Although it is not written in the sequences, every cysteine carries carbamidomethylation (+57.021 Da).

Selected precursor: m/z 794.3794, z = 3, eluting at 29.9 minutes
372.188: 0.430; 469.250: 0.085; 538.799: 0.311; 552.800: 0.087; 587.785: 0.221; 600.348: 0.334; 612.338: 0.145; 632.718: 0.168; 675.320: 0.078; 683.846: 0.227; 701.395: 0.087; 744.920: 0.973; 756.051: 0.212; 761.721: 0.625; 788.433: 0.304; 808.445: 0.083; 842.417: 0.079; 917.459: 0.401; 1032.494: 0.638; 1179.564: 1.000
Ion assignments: 600.348 (y5), 701.395 (y6 +T), 788.433 (y7 +S), 917.459 (y8 +E), 1032.494 (y9 +D), 1179.564 (y10 +F), 469.250 (b4), 808.445 (b8), 675.320 (b13^2), 552.800 (b12-H3PO4^2), 683.846 (b14-H3PO4^2), 842.417 (b17-H3PO4^2), 761.721 (precursor-H3PO4^3)
Peptide call: RTNPPGGKGS(ph)GIFDESTPVQTR (85%); else none of these (15%)
Modified residues: phosphorylation on S10; Monoisotopic mass: 2380.1173 Da; Precursor error: -0.4 ppm; Share of listed intensity explained: 62%; Taxon: Homo sapiens; Order not shown by the fragments: R1-P4, P5-K8, G9-I12, P18-R22

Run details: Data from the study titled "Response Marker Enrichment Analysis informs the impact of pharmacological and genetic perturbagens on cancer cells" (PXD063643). The sample was sourced from Homo sapiens. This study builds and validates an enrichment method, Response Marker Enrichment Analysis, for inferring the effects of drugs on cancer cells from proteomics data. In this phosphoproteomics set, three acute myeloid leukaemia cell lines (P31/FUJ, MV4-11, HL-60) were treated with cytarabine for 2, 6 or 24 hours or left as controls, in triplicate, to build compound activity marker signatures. Experimental condition: strain: HL-60; material: acute myeloid leukaemia cell line cells; health: acute myeloid leukaemia; extract: phosphopeptide enrichment (TiO2). The peptides come from proteins digested with trypsin. Acquisition was done on Q Exactive.